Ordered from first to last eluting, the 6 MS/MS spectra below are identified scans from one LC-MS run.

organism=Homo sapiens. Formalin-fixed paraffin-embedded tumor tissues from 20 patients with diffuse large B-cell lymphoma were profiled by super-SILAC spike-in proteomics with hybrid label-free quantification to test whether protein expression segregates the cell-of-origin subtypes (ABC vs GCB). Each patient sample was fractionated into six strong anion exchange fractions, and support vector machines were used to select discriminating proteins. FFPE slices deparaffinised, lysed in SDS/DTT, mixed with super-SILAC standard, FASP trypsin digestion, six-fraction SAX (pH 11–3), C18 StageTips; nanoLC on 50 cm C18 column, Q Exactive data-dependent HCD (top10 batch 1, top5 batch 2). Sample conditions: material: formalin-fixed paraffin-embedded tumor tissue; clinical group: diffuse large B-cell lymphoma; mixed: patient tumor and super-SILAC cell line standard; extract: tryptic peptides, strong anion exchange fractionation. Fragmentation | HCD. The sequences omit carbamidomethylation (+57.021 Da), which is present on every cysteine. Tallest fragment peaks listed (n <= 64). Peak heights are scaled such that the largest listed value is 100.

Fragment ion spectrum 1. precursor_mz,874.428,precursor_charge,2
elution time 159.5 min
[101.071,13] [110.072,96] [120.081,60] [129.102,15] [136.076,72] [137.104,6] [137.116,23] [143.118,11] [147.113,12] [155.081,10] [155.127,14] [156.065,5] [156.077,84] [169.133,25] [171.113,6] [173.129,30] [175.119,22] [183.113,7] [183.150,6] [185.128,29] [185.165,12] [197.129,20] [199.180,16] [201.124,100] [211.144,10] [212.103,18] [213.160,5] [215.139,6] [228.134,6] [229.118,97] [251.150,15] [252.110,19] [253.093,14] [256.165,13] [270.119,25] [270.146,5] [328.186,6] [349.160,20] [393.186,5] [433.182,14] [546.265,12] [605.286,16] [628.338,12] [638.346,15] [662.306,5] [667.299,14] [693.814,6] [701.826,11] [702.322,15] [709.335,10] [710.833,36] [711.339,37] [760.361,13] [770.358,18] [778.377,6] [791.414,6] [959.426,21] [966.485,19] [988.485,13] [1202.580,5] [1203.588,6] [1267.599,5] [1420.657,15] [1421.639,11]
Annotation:
156.077 y1
270.119 y2
433.182 y3
546.265 y4
709.335 y5
959.426 y7
605.286 y9++
662.306 y10++
1420.657 y11
710.833 y11++
760.361 y12++
229.118 b2
328.186 b3
1202.580 b10
252.110 y2-H2O
253.093 y2-NH3
701.826 y11-H2O++
702.322 y11-NH3++
201.124 a2
169.133 internal VP-CO
185.165 internal LV-CO
197.129 internal VP
212.103 internal PN
213.160 internal LV
251.150 internal HL
349.160 internal PNH
110.072 imm. H
136.076 imm. Y
711.339 y11++ isotope
1203.588 b10 isotope
Call: DLVPNHLSYYLYNH
Reliability: 99%

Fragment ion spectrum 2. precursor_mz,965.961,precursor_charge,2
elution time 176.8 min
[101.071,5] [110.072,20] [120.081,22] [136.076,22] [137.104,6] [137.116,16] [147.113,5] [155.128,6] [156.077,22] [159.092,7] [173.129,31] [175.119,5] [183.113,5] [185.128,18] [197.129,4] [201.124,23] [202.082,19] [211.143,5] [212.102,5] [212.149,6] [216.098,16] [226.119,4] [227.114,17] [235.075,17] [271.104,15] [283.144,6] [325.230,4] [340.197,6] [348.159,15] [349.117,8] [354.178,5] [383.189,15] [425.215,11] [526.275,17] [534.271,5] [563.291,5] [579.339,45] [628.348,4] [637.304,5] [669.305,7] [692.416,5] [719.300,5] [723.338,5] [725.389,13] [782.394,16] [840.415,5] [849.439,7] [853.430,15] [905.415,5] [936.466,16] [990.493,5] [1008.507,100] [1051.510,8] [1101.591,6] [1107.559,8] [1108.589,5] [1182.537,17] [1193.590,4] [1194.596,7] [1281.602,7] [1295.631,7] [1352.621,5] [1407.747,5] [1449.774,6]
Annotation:
156.077 y1
227.114 y2
340.197 y3
526.275 y4
840.415 y6
1008.507 y8
1107.559 y9
1194.596 y10
1295.631 y11
201.124 b2
348.159 b3
637.304 y5-NH3
183.113 b2-H2O
719.300 b7-H2O
905.415 b9-H2O
173.129 a2
185.128 internal LA
197.129 internal VP
202.082 internal SN
235.075 internal M[Oxidation]S
349.117 internal M[Oxidation]SN
782.394 internal PAWQWL
101.071 imm. Q
110.072 imm. H
159.092 imm. W
Call: TVM[Oxidation]SNSTSVPAWQWLAH
Reliability: 99%

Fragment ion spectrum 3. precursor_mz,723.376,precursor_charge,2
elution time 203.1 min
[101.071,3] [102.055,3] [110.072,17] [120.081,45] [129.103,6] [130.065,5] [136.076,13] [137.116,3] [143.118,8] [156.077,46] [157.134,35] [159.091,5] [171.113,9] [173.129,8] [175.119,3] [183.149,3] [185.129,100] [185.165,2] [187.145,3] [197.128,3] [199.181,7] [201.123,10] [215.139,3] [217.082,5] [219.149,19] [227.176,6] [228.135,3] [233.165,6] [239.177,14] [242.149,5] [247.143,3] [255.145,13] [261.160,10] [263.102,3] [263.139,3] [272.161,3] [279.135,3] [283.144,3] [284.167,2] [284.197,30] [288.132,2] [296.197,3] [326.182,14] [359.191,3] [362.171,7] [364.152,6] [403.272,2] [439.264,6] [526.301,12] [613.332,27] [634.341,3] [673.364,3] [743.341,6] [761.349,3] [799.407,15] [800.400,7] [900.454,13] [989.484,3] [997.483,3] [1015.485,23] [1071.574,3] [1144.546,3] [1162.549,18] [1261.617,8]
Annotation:
156.077 y1
255.145 y2
326.182 y3
439.264 y4
526.301 y5
613.332 y6
799.407 y7
900.454 y8
1015.485 y9
1162.549 y10
1261.617 y11
185.129 b2
284.197 b3
997.483 y9-H2O
1144.546 y10-H2O
989.484 b9-H2O
157.134 a2
143.118 internal AV-CO
171.113 internal AV
173.129 internal SL-CO
201.123 internal SL
217.082 internal DT
219.149 internal VF-CO
247.143 internal VF
263.102 internal FD
272.161 internal SLA
288.132 internal TW
359.191 internal SSLA
362.171 internal VFD
364.152 internal FDT
110.072 imm. H
120.081 imm. F
159.091 imm. W
Call: LAVFDTWSSLAVH
Reliability: 99%

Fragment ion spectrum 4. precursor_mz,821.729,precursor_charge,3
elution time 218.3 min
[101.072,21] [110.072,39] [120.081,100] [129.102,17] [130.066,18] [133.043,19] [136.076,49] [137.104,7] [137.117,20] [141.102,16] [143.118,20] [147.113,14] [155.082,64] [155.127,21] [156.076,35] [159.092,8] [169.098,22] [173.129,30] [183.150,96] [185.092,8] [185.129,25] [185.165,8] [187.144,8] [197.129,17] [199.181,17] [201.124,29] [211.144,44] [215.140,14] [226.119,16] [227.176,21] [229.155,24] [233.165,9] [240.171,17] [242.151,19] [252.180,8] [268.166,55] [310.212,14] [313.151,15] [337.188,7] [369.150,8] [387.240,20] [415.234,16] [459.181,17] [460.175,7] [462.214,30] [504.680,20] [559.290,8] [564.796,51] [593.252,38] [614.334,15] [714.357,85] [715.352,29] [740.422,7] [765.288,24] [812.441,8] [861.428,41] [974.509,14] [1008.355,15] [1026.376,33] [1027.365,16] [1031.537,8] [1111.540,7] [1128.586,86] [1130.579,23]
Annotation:
156.076 y1
714.357 y6
861.428 y7
974.509 y8
1031.537 y9
1128.586 y10
564.796 y10++
614.334 y11++
765.288 b7
1026.376 b9
1008.355 b9-H2O
268.166 internal PGI
310.212 internal PIV
415.234 internal PGIF
559.290 internal PIQGY
101.072 imm. Q
110.072 imm. H
120.081 imm. F
133.043 imm. C(cam)
136.076 imm. Y
Call: ACTDM[Oxidation]GITCPIVPGIFPIQGYH
Reliability: 90%

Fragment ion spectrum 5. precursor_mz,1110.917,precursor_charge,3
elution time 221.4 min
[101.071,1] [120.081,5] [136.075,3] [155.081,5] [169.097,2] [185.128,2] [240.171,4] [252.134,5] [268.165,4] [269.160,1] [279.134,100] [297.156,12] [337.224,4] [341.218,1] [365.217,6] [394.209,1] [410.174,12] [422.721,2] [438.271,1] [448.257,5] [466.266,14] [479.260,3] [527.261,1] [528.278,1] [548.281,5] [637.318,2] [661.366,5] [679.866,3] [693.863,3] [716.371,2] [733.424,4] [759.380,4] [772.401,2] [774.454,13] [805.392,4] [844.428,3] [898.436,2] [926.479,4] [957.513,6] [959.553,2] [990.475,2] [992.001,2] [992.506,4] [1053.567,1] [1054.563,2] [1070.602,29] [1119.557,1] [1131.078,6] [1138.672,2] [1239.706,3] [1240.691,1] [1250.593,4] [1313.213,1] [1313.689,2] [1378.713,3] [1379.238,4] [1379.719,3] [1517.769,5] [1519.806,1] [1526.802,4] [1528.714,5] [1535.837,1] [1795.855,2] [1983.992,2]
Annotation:
279.134 y2
410.174 y3
805.392 y7
1528.714 y13
1795.855 y16
898.436 y16++
1131.078 y21++
1517.769 y29++
169.097 b2
297.156 b3
394.209 b4
548.281 b6
716.371 b8
844.428 b9
957.513 b10
1070.602 b11
1535.837 b16
1526.802 b30++
1250.593 y11-H2O
1053.567 b11-NH3
269.160 a3
155.081 internal PG
252.134 internal PPG
268.165 internal PGL
365.217 internal LPPG
466.266 internal PPGLT
527.261 internal PQGLM
528.278 internal PGLPY
101.071 imm. Q
136.075 imm. Y
Call: PAQPPGPAQILPPGLTPGLPYPHQTPQGLMPY
Reliability: 90%

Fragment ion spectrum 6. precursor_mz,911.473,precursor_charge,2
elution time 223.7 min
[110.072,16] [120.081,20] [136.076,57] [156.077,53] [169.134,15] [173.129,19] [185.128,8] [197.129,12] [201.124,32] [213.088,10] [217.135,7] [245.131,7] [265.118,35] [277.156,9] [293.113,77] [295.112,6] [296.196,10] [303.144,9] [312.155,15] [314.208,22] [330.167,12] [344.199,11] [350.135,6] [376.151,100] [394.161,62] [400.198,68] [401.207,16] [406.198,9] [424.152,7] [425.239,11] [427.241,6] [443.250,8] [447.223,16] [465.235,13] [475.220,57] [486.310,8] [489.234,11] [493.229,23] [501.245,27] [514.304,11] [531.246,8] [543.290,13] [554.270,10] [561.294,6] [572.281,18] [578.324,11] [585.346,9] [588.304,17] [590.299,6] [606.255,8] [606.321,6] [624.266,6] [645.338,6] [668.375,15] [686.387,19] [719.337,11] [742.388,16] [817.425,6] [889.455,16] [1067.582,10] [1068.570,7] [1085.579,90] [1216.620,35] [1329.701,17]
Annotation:
156.077 y1
303.144 y2
400.198 y3
501.245 y4
572.281 y5
742.388 y7
889.455 y8
1085.579 y10
543.290 y10++
1216.620 y11
1329.701 y12
293.113 b2
394.161 b3
493.229 b4
554.270 y5-H2O
376.151 b3-H2O
475.220 b4-H2O
588.304 b5-H2O
719.337 b6-H2O
265.118 a2
465.235 a4
169.134 internal PV-CO
173.129 internal TV-CO
185.128 internal IA
197.129 internal PV
201.124 internal TV
217.135 internal IM-CO
245.131 internal IM
296.196 internal TVI-H2O
312.155 internal ETV-H2O
314.208 internal TVI
330.167 internal ETV
344.199 internal VIM
443.250 internal ETVI
514.304 internal PVFGI
110.072 imm. H
120.081 imm. F
136.076 imm. Y
Call: YETVIMPVFGIATPFH
Reliability: 99%